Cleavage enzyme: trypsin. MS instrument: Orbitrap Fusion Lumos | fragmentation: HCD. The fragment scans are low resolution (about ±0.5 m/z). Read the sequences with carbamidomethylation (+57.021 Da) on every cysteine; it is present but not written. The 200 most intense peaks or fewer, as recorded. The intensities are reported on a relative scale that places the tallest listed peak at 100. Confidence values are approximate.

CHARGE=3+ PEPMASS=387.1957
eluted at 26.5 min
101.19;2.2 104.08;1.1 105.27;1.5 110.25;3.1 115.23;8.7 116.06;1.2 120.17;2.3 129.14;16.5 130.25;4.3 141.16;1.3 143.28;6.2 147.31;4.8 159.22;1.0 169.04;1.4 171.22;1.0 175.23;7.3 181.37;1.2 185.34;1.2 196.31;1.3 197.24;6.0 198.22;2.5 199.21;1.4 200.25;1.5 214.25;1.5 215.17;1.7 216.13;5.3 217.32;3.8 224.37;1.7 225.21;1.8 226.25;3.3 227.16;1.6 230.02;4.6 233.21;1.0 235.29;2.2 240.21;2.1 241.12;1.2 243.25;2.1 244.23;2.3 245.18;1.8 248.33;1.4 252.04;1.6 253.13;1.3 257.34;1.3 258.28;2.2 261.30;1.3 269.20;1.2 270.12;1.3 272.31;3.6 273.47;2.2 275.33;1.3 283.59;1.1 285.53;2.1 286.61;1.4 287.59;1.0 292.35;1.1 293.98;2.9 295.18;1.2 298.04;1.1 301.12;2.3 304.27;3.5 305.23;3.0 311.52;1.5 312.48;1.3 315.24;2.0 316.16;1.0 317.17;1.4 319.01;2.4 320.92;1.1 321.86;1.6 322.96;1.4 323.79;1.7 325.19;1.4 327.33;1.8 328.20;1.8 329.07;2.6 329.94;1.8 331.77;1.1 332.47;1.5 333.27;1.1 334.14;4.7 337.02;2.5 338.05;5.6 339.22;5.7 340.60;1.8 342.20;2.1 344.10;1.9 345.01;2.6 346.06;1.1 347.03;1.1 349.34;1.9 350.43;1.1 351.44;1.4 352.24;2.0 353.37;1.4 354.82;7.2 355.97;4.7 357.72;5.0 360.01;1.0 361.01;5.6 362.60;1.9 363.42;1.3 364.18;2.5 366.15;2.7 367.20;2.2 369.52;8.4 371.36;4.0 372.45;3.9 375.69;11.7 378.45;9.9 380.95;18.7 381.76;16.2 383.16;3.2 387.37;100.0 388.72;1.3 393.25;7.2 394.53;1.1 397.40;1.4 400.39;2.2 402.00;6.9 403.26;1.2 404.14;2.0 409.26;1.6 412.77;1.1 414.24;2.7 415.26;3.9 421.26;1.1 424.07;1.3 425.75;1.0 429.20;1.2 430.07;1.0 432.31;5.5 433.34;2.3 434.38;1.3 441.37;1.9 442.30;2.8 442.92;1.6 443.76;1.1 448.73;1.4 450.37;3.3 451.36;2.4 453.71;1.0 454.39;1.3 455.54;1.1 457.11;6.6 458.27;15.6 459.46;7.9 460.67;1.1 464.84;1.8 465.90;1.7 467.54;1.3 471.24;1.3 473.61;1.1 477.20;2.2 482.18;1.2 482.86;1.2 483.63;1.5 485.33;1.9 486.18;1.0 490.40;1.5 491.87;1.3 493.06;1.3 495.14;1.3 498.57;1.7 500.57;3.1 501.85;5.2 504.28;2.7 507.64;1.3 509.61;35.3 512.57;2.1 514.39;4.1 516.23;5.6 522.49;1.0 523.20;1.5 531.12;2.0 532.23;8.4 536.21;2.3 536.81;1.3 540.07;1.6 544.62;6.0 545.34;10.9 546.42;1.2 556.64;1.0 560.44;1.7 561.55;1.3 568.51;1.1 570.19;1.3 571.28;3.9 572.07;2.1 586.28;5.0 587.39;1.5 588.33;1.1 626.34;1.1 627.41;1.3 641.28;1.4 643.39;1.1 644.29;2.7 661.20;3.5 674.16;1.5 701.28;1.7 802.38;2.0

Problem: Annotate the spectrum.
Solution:
175.23 → y1 +R
458.27 → y4 +PAD
586.28 → y5 +K
293.98 → y5++
402.00 → y7++ +TD
509.61 → y9++ +SQ
143.28 → b2 +AA
115.23 → a2
587.39 → y5 M+1

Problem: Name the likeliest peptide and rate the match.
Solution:
* AASQTDKPADR | 0.99

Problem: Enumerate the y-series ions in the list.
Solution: y1, y4, y5, y7 and y9.

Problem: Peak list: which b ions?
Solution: b2.

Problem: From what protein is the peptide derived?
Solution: Ena/VASP-like protein (Evl, P70429), residues 279 to 289.